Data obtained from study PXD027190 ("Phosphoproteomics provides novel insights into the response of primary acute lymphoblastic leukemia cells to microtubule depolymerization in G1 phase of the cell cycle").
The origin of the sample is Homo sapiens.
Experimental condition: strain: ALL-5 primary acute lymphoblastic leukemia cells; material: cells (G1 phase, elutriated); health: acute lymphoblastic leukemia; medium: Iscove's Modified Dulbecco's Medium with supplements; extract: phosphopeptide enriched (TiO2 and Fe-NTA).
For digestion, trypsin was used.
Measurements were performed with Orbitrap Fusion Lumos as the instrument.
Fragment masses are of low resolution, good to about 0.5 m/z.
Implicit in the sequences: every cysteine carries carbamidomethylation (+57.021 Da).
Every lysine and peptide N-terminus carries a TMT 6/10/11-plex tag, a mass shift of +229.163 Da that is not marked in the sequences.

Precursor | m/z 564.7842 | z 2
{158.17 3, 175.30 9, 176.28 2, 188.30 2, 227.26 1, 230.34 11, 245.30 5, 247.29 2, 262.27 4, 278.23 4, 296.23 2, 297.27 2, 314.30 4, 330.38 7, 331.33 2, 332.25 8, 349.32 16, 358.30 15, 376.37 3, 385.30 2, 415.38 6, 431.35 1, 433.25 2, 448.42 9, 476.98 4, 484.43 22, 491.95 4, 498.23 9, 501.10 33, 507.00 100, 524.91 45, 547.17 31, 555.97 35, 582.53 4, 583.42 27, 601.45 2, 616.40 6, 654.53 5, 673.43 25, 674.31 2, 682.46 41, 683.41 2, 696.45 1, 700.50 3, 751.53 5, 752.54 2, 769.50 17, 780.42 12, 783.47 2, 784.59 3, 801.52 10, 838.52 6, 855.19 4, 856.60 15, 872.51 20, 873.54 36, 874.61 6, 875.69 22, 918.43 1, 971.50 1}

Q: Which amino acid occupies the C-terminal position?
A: Arginine [R].

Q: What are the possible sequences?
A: QGS[+79.9663]VVSSR
Confidence: high, 99%
Other possibilities: none found

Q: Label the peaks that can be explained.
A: y_1-17 at 158.17; y_1 at 175.30; y_2-17 at 245.30; y_2 at 262.27; a_1 at 330.38; y_3-17 at 332.25; y_3 at 349.32; b_1 at 358.30; b_2 at 415.38; y_4 at 448.42; b_3-98 at 484.43; y_5 at 547.17; p-18^2 at 555.97; b_3 at 582.53; b_4-98 at 583.42; y_6-98 at 616.40; y_7-98 at 673.43; y_7-98+i at 674.31; b_5-98 at 682.46; b_5-98+i at 683.41; b_6-98 at 769.50; b_5 at 780.42; b_7-98 at 856.60